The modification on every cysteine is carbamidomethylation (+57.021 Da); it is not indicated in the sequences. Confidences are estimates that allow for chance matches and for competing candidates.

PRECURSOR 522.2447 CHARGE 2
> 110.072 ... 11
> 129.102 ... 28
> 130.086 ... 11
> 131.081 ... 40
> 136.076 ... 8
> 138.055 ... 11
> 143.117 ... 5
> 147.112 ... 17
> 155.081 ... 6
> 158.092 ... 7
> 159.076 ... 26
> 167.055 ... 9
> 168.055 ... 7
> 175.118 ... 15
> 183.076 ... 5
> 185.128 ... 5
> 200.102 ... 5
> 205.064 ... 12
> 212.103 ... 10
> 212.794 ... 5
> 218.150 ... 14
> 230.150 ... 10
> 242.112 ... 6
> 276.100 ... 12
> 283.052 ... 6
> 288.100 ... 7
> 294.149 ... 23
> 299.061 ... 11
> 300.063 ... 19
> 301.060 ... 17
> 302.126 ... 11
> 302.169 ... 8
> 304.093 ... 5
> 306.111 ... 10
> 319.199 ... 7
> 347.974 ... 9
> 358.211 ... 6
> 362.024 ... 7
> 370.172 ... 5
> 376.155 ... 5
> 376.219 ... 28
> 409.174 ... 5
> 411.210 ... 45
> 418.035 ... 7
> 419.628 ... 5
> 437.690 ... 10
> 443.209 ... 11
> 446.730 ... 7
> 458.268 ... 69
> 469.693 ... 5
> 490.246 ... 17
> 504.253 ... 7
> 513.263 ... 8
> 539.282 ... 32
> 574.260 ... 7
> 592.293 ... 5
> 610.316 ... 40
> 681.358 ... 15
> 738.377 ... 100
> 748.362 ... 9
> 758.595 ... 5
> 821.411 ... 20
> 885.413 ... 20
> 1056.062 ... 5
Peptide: SAM[Oxidation]GAAYGTAK
How sure: 99%
Calculated monoisotopic mass: 1042.4753 Da
Explained intensity: 60%
Bonds covered: 9 of 10
Precursor neutral mass: 1042.475 Da
Order not fixed by the main ion series: S1-A2
Annotated peaks: 129.102: y1-H2O | 130.086: y1-NH3 | 131.081: a2 | 136.076: immonium Y | 147.112: y1 | 159.076: b2 | 200.102: GAA internal | 205.064: M[Oxidation]G internal | 218.150: y2 | 242.112: b3-CH4SO | 276.100: AM[Oxidation]G internal | 288.100: b3-H2O | 302.169: y3-NH3 | 306.111: b3 | 319.199: y3 | 358.211: y4-H2O | 370.172: b5-CH4SO | 376.219: y4 | 411.210: y9-CH4SO^2 | 443.209: y9^2 | 490.246: p-CH4SO^2 | 539.282: y5 | 610.316: y6 | 681.358: y7 | 738.377: y8 | 821.411: y9-CH4SO | 885.413: y9

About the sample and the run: The material is from Mus musculus. Conditions of this sample: genotype: wild type; material: spleen; extract: integral membrane fraction (carbonate-extracted); time: adult. Enzymatic digestion was performed using trypsin.